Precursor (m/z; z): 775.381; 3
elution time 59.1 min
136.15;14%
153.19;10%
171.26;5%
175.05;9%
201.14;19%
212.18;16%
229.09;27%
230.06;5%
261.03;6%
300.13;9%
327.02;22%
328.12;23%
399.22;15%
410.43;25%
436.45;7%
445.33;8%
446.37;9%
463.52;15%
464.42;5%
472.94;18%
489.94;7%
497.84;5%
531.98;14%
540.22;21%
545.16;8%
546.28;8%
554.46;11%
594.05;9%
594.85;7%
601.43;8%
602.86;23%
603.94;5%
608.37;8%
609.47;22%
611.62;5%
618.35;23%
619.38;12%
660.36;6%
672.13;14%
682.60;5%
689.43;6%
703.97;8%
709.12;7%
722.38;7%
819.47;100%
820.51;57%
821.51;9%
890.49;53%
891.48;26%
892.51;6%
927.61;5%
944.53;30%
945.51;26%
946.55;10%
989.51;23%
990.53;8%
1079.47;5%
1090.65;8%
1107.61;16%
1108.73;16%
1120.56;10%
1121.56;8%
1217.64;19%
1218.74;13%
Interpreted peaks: 175.05 (y1 +R); 445.33 (y4 +AAQ); 608.37 (y5 +Y); 722.38 (y6 +N); 819.47 (y7 +P); 410.43 (y7^2+); 890.49 (y8 +A); 989.51 (y9 +V); 1120.56 (y10 +M); 1217.64 (y11 +P); 609.47 (y11^2+); 618.35 (b5); 944.53 (b8 +PND); 472.94 (b8^2+); 1107.61 (b9 +Y); 554.46 (b9^2+); 602.86 (b10^2+ +P); 601.43 (b5-NH3); 927.61 (b8-NH3); 594.05 (b10-H2O^2+); 1079.47 (a9); 136.15 (Y immonium); 619.38 (b5 iso1); 820.51 (y7 iso1); 891.48 (y8 iso1); 990.53 (y9 iso1); 1121.56 (y10 iso1); 1218.74 (y11 iso1)
Assignment: QRYGLPNDYPMVAPNYAAQR (0.99)
Modified residues: none | Formula: C103H154N30O30S | Monoisotopic mass: 2323.1168 Da | Backbone bonds with an ion: 11 of 19 | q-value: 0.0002 | Taxon: Methylorubrum extorquens | Measured neutral mass: 2323.121 Da | Order taken from the database: Q1-L5, P6-D8, A17-Q19

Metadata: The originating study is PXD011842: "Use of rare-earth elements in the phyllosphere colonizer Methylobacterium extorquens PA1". The sample originates from Methylorubrum extorquens PA1. Recorded for this sample: strain: PA1; material: bacterial cells. Proteolysis was carried out with trypsin. Acquisition details: instrument Orbitrap Fusion, fragmentation HCD. Fragment tolerance: 0.5 m/z.